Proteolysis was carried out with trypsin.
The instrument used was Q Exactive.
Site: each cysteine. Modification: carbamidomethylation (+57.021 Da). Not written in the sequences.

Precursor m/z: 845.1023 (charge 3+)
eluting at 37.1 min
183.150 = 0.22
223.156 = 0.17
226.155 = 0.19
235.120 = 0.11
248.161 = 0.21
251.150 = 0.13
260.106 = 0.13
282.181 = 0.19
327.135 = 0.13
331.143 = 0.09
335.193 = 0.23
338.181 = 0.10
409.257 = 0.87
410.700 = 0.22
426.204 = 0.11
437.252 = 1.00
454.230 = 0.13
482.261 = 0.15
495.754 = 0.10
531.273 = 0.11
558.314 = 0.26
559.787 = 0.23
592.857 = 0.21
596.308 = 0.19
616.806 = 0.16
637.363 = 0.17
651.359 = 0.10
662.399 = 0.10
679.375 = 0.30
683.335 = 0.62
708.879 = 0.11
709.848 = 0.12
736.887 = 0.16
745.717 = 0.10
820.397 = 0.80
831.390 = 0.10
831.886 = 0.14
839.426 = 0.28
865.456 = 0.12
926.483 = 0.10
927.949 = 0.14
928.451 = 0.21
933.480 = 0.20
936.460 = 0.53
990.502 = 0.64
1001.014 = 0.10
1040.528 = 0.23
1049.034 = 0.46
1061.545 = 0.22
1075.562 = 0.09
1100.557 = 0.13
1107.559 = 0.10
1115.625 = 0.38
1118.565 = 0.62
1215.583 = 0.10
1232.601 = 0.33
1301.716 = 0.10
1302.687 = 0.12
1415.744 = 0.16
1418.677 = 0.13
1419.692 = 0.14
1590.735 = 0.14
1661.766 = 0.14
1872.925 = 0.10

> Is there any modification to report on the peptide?
No, none.

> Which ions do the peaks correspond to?
mz,ion
248.161,y2
335.193,y3
482.261,y4
596.308,y5
683.335,y6
820.397,y7
410.700,y7^2+
933.480,y8
990.502,y9
495.754,y9^2+
1061.545,y10
531.273,y10^2+
1118.565,y11
559.787,y11^2+
1232.601,y12
616.806,y12^2+
1418.677,y13
709.848,y13^2+
1590.735,y15
1661.766,y16
831.390,y16^2+
936.460,y18^2+
1049.034,y20^2+
437.252,b4
662.399,b6
1115.625,b11
558.314,b11^2+
1301.716,b12
651.359,b12^2+
1415.744,b13
736.887,b14^2+
1100.557,y11-H2O
1215.583,y12-NH3
927.949,y18-NH3^2+
1040.528,y20-NH3^2+
282.181,b3-H2O
409.257,a4
839.426,p-NH3^3+
223.156,int. LH-CO
226.155,int. PK
235.120,int. HP
251.150,int. LH
338.181,int. SLH
454.230,int. PIAGD
831.886,y16^2+ iso1
928.451,y18-NH3^2+ iso1
1419.692,y13 iso1

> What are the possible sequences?
VSLHPKPIAGDWNGAGLHSNFSTK
Estimated probability: 99%
Next best: none

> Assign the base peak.
That peak, m/z 437.252, is b4: the first 4 residues (VSLH), charge 1+.

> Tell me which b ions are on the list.
b4, b6, b11, b12, b13 and b14.